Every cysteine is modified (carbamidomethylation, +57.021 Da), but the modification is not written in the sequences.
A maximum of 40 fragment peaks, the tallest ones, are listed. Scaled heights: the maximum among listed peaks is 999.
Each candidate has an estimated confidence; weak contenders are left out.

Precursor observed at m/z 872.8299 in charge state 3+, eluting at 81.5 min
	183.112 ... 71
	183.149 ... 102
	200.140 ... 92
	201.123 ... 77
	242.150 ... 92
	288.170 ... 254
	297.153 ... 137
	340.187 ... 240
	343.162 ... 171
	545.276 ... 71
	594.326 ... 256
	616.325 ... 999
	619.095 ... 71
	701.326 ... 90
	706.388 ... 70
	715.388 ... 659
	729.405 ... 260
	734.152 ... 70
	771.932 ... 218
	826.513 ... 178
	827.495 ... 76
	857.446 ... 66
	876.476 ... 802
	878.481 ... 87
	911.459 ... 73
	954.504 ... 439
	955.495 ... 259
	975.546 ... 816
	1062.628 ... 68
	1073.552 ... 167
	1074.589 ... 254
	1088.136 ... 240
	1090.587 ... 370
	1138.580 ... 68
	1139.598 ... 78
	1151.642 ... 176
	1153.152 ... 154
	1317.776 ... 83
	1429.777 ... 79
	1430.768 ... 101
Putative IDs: {"QLVVIAHDVDPIELVVFLPALCR": "90%"}
Elemental formula: C121H198N30O32S; Calculated mass: 2615.4509 Da; Precursor mass error: +6.5 ppm; Bonds covered: 8 of 22; From protein: Large ribosomal subunit protein eL8 (RPL7A, P62424); Protein positions: 153-175; Protein's organism: Homo sapiens; Residues whose order the peaks leave open: Q1-L2, V3-D10, I12-E13, P19-R23
What each peak is: 242.150 (b2), 340.187 (int PIE), 594.326 (b11^2), 616.325 (y5), 706.388 (b13-H2O^2), 715.388 (b13^2), 729.405 (y6), 771.932 (b14^2), 876.476 (y7), 1073.552 (b10-NH3), 1090.587 (b10), 1429.777 (b13), 1430.768 (b13 isotope)

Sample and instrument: The sample was prepared from Homo sapiens. The peptide ions were fragmented by HCD.